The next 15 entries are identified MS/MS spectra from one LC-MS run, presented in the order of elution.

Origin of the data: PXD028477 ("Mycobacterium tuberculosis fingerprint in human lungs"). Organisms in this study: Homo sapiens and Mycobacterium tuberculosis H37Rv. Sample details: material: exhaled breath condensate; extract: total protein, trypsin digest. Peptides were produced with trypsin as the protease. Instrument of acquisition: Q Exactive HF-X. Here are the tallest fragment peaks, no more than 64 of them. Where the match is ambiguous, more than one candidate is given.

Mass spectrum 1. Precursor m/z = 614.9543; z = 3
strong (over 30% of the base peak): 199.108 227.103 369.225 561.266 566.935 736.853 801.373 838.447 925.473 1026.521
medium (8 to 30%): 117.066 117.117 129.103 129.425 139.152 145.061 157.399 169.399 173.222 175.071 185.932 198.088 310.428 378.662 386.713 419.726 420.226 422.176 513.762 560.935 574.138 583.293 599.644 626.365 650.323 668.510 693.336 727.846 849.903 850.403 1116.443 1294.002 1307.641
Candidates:
1. GSPESSGSQTSPDEKPPR [99%]
Calculated mass: 1841.8391 Da | Observed mass: 1841.841 Da | Order not fixed by the main ion series: G1-S2, S6-Q9, P12-D13, E14-K15, P16-R18
Peak annotations: y14++ = 736.853, y16+++ = 566.935, y3 = 369.225, y7 = 838.447, PE internal = 227.103, PE-CO internal = 199.108, y15++ = 801.373, y9 = 1026.521, y8 = 925.473, y13++ = 693.336, y14-H2O++ = 727.846, b2 = 145.061, y16++ iso1 = 850.403, a2 = 117.066, y7++ = 419.726, y16++ = 849.903, y5 = 626.365, y9++ = 513.762, SS internal = 175.071

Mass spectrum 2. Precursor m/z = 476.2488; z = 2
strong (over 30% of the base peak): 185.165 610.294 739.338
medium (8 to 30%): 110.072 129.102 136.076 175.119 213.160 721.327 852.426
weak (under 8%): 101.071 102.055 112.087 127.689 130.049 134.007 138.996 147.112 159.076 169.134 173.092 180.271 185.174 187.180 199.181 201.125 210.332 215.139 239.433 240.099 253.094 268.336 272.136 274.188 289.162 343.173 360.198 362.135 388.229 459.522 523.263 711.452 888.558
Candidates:
1. VIESYANR [99%]
Calculated mass: 950.4821 Da | Observed mass: 950.483 Da | Order not fixed by the main ion series: none
Peak annotations: y6 = 739.338, a2 = 185.165, y5 = 610.294, b2 = 213.160, y1 = 175.119, y6-H2O = 721.327, Y immonium = 136.076, y7 = 852.426, y3 = 360.198, y4 = 523.263, E immonium = 102.055, R-NH3 immonium = 112.087, y2 = 289.162, y3-NH3 = 343.173, y2-NH3 = 272.136

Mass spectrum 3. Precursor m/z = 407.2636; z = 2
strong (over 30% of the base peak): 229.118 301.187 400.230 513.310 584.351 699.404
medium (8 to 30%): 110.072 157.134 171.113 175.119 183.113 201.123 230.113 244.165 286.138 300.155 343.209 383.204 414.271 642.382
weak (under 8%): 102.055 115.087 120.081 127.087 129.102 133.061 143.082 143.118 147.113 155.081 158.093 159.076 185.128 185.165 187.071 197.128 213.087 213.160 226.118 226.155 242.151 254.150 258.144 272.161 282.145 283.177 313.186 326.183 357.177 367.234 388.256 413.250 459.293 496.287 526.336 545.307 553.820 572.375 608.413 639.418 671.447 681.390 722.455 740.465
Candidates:
1. AAVIAAAVK [90%]
Calculated mass: 812.5120 Da | Observed mass: 812.513 Da | Order not fixed by the main ion series: A6-V8
Peak annotations: y6 = 572.375, y5 = 459.293, a2 = 115.087, b2 = 143.082, y1 = 147.113, y1-H2O = 129.102, y7 = 671.447, b3 = 242.151, y4 = 388.256
Another precursor seems to contribute: LDALGPAR (2+, m/z 406.74): y1 = 175.119, b2 = 229.118, b3 = 300.155, y3 = 343.209, y4 = 400.230, y6 = 584.351

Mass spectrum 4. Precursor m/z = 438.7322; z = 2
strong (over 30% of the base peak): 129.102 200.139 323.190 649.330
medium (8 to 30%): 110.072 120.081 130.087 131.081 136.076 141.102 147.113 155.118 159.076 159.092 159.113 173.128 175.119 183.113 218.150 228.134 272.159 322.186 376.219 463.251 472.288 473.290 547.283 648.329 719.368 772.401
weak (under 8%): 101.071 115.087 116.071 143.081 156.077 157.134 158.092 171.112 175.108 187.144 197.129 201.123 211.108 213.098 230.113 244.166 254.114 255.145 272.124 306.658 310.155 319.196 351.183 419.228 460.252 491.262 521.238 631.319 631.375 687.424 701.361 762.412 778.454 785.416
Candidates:
1. NIWSGTAK [99%]
Calculated mass: 875.4501 Da | Observed mass: 875.450 Da | Order not fixed by the main ion series: none
Peak annotations: a2 = 200.139, y6 = 649.330, y1-H2O = 129.102, y5 = 463.251, W immonium = 159.092, b2 = 228.134, y1 = 147.113, y1-NH3 = 130.087, y4 = 376.219, y2 = 218.150, y6-H2O = 631.319, y2-NH3 = 201.123, b2-NH3 = 211.108, GTA internal = 230.113, y3 = 319.196, y7 = 762.412

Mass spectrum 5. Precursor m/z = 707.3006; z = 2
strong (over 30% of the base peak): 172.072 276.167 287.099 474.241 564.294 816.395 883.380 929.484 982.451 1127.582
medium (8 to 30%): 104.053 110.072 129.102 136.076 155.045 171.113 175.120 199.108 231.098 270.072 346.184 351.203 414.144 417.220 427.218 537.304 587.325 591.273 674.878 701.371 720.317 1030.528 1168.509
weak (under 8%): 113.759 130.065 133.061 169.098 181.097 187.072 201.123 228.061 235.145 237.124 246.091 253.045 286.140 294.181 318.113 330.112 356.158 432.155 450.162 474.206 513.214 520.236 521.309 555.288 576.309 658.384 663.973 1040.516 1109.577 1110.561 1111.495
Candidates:
1. GGMGEVYEAEDTR [99%]
Calculated mass: 1412.5878 Da | Observed mass: 1412.587 Da | Order not fixed by the main ion series: G1-M3, E10-D11
Peak annotations: y7 = 883.380, y2 = 276.167, y8 = 982.451, M immonium = 104.053, y10 = 1168.509, y6 = 720.317, y1 = 175.120, Y immonium = 136.076, y5 = 591.273, b5-H2O = 414.144, GEV internal = 286.140, MGE internal = 318.113, b3 = 246.091, y9 = 1111.495, b5 = 432.155, b6-H2O = 513.214, y4 = 520.236
Another precursor seems to contribute: NGDPTIDNLGAGNR (2+, m/z 707.34): b2 = 172.072, b3 = 287.099, y3 = 346.184, y4 = 417.220, y5 = 474.241, y6 = 587.325, y7 = 701.371, y8 = 816.395, y9 = 929.484, y10 = 1030.528, y11 = 1127.582

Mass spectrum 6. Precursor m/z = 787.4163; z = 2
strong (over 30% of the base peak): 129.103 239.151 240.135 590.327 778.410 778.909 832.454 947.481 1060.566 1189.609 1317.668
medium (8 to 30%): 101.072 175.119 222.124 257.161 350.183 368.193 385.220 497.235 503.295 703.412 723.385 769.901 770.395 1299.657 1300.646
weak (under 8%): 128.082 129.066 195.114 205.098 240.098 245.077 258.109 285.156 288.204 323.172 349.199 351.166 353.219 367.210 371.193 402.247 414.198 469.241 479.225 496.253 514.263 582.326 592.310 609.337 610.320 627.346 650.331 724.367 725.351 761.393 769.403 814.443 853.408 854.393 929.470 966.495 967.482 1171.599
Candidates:
1. QKQELDEISTNIR [99%]
Calculated mass: 1572.8107 Da | Observed mass: 1572.818 Da | Order not fixed by the main ion series: none
Peak annotations: p-H2O++ iso1 = 778.909, p-H2O++ = 778.410, y8 = 947.481, b2-H2O = 239.151, y11 = 1317.668, y10 = 1189.609, y5 = 590.327, y7 = 832.454, y9 = 1060.566, b2-NH3 = 240.135, y6 = 703.412, y11-NH3 = 1300.646, b3 = 385.220, y1 = 175.119, b3-NH3 = 368.193, b4-NH3 = 497.235, y12++ = 723.385, b2 = 257.161, a1 = 101.072, y11-H2O = 1299.657, y4 = 503.295, b5-NH3 = 610.320, b4-H2O = 496.253, y10-H2O = 1171.599, b6-H2O = 724.367, y3 = 402.247, b6-NH3 = 725.351, QE internal = 258.109, y11-H2O++ = 650.331, b5-H2O = 609.337, b3-H2O = 367.210, QEL internal = 371.193, y7-H2O = 814.443, y2 = 288.204, b7-NH3 = 854.393, b4 = 514.263, b7-H2O = 853.408, b8-NH3 = 967.482, b8-H2O = 966.495, QE-H2O internal = 240.098, b5 = 627.346, DE internal = 245.077, y8-H2O = 929.470

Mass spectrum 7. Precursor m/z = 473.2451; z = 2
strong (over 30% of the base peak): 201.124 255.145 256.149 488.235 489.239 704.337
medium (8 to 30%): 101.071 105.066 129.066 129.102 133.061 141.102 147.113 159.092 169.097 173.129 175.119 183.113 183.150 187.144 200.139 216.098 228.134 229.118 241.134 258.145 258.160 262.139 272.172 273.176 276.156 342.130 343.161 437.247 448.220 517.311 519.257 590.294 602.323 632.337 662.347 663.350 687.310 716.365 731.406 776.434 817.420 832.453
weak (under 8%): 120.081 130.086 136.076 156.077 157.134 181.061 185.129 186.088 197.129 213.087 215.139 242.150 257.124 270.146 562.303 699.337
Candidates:
1. GALNAAWDK [99%]
Calculated mass: 944.4716 Da | Observed mass: 944.476 Da | Order not fixed by the main ion series: G1-A2
Peak annotations: y6 = 704.337, y5 = 590.294, a2 = 101.071, y3 = 448.220, y2 = 262.139, y1 = 147.113, y1-H2O = 129.102, W immonium = 159.092, y4 = 519.257, b2 = 129.066, y7 = 817.420, y6-NH3 = 687.310, y1-NH3 = 130.086, b3 = 242.150

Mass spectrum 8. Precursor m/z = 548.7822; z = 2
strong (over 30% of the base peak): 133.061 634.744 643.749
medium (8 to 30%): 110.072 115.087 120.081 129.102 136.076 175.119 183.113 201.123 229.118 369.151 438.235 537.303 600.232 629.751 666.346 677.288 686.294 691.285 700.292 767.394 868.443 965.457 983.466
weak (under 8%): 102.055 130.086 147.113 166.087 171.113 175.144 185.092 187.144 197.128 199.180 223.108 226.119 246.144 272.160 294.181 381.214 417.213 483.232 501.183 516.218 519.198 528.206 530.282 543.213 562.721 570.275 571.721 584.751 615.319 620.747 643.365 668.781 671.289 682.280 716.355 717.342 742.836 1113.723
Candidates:
1. LDTTEVGSFK [99%]
Calculated mass: 1095.5448 Da | Observed mass: 1095.550 Da | Order not fixed by the main ion series: none
Peak annotations: F immonium = 120.081, y8 = 868.443, a2 = 201.123, b2 = 229.118, y5 = 537.303, y4 = 438.235, y7 = 767.394, y9 = 983.466, y6 = 666.346, y1-H2O = 129.102, y9-H2O = 965.457, y1 = 147.113, y1-NH3 = 130.086, y3 = 381.214, y9-H2O++ = 483.232, y2 = 294.181, E immonium = 102.055

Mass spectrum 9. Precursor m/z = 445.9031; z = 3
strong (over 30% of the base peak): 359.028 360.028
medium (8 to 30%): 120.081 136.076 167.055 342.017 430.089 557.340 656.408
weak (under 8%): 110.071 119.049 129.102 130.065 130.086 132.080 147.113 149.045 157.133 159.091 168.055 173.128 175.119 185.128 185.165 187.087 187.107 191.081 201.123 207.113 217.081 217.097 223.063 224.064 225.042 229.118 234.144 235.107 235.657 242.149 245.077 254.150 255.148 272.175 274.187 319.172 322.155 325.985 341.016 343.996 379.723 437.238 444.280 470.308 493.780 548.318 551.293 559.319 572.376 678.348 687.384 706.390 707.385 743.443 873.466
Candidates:
1. YWLDADKPISK [90%]
Calculated mass: 1334.6871 Da | Observed mass: 1334.687 Da | Order not fixed by the main ion series: Y1-W2, A5-D6, P8-I9
Peak annotations: Y immonium = 136.076, y1-H2O = 129.102, W immonium = 159.091, y4 = 444.280, a2 = 322.155, y8 = 873.466, y2 = 234.144, y1 = 147.113, y1-NH3 = 130.086, y8++ = 437.238, y9++ = 493.780, y5 = 572.376, y7++ = 379.723
Another precursor seems to contribute: FSVSPVVR (2+, m/z 445.76): y1 = 175.119, b2 = 235.107, y2 = 274.187, y4 = 470.308, y5 = 557.340, y6 = 656.408, y7 = 743.443

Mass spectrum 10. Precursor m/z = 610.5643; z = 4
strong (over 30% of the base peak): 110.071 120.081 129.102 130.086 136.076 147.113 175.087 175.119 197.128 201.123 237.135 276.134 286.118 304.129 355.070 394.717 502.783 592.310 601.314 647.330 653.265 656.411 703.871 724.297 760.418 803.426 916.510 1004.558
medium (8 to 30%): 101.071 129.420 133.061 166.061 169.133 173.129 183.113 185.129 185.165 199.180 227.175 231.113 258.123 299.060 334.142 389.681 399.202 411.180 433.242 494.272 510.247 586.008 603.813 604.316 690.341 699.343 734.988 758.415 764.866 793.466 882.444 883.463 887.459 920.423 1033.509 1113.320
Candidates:
1. SAHAGNDAPVLLSSDPNHPAVITR [90%]
Calculated mass: 2438.2302 Da | Observed mass: 2438.228 Da | Order not fixed by the main ion series: S1-D7, S14-D15, P16-N17, P19-T23
Peak annotations: y9++ = 502.783, y6 = 656.411, y12++ = 647.330, b8 = 724.297, H immonium = 110.071, y13++ = 703.871, b4-H2O++ = 175.087, y14++ = 760.418, y1 = 175.119, b7 = 653.265, y9 = 1004.558, b10 = 920.423, b9++ = 411.180, y9-NH3++ = 494.272, y7 = 793.466, b11 = 1033.509, y11++ iso1 = 604.316, y11++ = 603.813

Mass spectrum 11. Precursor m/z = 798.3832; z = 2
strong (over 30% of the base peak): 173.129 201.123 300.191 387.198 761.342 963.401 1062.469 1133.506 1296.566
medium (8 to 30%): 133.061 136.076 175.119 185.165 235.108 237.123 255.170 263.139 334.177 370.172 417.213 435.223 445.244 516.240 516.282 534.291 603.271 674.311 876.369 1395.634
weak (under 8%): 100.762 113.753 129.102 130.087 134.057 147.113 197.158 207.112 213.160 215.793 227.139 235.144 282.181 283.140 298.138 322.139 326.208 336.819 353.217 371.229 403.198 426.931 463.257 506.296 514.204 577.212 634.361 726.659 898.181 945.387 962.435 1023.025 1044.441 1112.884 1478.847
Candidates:
1. SLVYAVSDSASEPDR [99%]
Calculated mass: 1594.7475 Da | Observed mass: 1594.752 Da | Order not fixed by the main ion series: S1-L2, P13-D14
Peak annotations: y9 = 963.401, b2 = 201.123, y10 = 1062.469, y11 = 1133.506, y12 = 1296.566, b3 = 300.191, y7 = 761.342, a2 = 173.129, y3 = 387.198, y8 = 876.369, y1 = 175.119, Y immonium = 136.076, b5 = 534.291, VYA internal = 334.177, YA internal = 235.108, b5-H2O = 516.282, y5 = 603.271, VY internal = 263.139, y13 = 1395.634, y3-NH3 = 370.172, y4 = 516.240, y6 = 674.311, b4-H2O = 445.244, LV-CO internal = 185.165, VY-CO internal = 235.144, a5 = 506.296, y9-H2O = 945.387, b3-H2O = 282.181, b4 = 463.257, LV internal = 213.160, YA-CO internal = 207.112

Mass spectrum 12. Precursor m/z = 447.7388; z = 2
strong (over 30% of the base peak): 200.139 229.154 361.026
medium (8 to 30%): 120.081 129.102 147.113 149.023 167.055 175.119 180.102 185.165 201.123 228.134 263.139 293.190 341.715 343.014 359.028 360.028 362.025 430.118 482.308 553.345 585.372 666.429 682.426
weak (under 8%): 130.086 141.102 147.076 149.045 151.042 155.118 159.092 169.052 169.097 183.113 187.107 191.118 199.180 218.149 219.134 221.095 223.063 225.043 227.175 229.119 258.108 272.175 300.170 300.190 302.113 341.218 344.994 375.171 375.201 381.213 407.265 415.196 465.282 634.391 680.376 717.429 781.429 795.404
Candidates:
1. VDWLYAK [90%]
Calculated mass: 893.4647 Da | Observed mass: 893.463 Da | Order not fixed by the main ion series: W3-L4
Peak annotations: y2-H2O = 200.139, y2-NH3 = 201.123, y1-H2O = 129.102, y1 = 147.113, y3 = 381.213, W immonium = 159.092, a2 = 187.107, y5 = 680.376, y6 = 795.404, y1-NH3 = 130.086, y2 = 218.149

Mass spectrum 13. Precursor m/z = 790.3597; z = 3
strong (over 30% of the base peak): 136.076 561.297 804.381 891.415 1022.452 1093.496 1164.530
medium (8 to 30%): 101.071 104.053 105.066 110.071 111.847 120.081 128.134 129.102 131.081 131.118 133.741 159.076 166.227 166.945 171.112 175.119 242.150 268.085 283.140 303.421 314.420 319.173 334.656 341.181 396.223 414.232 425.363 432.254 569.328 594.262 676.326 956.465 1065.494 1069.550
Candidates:
1. ADGTSTFVNNPTAAMSQDELSGR [90%]
Calculated mass: 2368.0601 Da | Observed mass: 2368.057 Da | Order not fixed by the main ion series: A1-T12, S21-G22
Peak annotations: y8 = 891.415, y10 = 1093.496, y9 = 1022.452, y11 = 1164.530, y7 = 804.381, y5 = 561.297, y6 = 676.326, y3 = 319.173, F immonium = 120.081, y1 = 175.119, Q immonium = 101.071, M immonium = 104.053, a2 = 159.076, PTAA internal = 341.181, y4 = 432.254

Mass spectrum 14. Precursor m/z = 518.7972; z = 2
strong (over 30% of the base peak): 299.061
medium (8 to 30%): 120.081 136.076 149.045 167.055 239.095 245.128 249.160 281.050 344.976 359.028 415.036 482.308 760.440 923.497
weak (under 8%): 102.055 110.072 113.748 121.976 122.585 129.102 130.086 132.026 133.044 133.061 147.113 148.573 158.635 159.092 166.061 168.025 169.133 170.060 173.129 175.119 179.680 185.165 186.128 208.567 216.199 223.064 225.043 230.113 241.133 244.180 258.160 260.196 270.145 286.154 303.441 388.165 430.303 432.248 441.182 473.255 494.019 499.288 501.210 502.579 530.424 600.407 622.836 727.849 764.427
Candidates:
1. IYC[Carbamidomethyl]GLGLLK [99%]
Calculated mass: 1035.5787 Da | Observed mass: 1035.580 Da | Order not fixed by the main ion series: G4-L5, G6-L7
Peak annotations: Y immonium = 136.076, a2 = 249.160, y7 = 760.440, y8 = 923.497, y1-H2O = 129.102, y4 = 430.303, y6 = 600.407, y1 = 147.113, y2 = 260.196, y1-NH3 = 130.086, C(cam) immonium = 133.044

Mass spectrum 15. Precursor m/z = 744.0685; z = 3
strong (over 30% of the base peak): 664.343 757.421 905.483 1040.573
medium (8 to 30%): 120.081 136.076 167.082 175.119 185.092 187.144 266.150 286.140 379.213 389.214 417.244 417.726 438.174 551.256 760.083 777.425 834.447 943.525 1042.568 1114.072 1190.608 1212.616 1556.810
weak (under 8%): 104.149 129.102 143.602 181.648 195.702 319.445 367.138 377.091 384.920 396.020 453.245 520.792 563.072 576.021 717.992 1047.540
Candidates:
1. NHDAILLGAIGDPSVPSGVLER [99%]
Calculated mass: 2229.1753 Da | Observed mass: 2229.184 Da | Order not fixed by the main ion series: N1-D3, G11-D12, S14-V15, P16-V19, L20-E21
Peak annotations: y7 = 757.421, y10 = 1040.573, b9 = 905.483, b6 = 664.343, b8 = 834.447, y12 = 1212.616, b7 = 777.425, b5 = 551.256, b8++ = 417.726, y7++ = 379.213, y1 = 175.119, y9 = 943.525, PS-H2O internal = 167.082, b12 = 1190.608, PS internal = 185.092, IGD internal = 286.140, b4 = 438.174, y3 = 417.244, b7++ = 389.214, b9++ = 453.245, y10++ = 520.792, b3 = 367.138